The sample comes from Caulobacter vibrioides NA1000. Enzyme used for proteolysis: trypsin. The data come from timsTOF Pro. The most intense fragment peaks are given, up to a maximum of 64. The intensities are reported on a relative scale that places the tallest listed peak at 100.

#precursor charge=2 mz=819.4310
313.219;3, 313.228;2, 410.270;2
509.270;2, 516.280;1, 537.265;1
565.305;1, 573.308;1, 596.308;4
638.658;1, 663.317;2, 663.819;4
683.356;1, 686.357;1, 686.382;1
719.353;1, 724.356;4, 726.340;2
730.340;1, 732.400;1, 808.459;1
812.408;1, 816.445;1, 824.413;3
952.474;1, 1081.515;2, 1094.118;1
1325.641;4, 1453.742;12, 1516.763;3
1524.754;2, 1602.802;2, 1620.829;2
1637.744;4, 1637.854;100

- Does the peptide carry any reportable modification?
  No, there is none to report.

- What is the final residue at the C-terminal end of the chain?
  Lysine (K).

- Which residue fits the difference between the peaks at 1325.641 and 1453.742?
  That is a gap of 128.101, so it matches lysine (K) (residue mass 128.095).

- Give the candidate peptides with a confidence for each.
  LAKPFEQVESQFSK
Probability: 99%

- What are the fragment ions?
  b(3)	313.22
b(4)	410.27
y(4)	509.27
b(10)^2	565.31
y(5)	596.31
y(11)^2	663.32
y(11)^2 13C	663.82
b(6)	686.38
int. PFEQVE	730.34
y(7)	824.41
y(8)	952.47
y(9)	1081.52
y(11)	1325.64
y(12)	1453.74
y(13)	1524.75
precursor	1637.85